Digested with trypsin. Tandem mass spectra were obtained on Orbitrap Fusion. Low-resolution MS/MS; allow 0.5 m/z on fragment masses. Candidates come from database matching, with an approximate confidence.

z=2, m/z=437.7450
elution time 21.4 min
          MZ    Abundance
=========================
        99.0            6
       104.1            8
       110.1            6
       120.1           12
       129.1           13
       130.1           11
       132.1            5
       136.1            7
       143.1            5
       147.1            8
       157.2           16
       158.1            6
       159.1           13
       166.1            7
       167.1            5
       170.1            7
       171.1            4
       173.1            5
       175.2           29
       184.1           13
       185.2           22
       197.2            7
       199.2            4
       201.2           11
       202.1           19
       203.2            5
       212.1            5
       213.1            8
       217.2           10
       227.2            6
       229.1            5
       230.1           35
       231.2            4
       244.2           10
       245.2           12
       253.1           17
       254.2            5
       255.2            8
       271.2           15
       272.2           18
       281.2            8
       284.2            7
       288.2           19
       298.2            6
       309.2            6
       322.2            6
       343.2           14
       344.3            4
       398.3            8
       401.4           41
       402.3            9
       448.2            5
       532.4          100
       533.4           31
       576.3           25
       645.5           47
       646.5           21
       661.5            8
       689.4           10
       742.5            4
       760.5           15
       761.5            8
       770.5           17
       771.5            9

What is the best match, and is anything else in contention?
NDIMIIR, probability 99%

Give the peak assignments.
{"y1": 175.2, "y2": 288.2, "y3": 401.4, "y4": 532.4, "y5": 645.5, "y6": 760.5, "b2": 230.1, "b3": 343.2, "y1-H2O": 157.2, "y2-NH3": 271.2, "y6-H2O": 742.5, "b2-H2O": 212.1, "b2-NH3": 213.1, "a2": 202.1, "Imm-M": 104.1, "y3 iso1": 402.3, "y4 iso1": 533.4, "y5 iso1": 646.5, "y6 iso1": 761.5}

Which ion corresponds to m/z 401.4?
What appears at m/z 401.4 is y3, namely the last 3 residues (IIR), charge 1+.

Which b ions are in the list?
b2 and b3.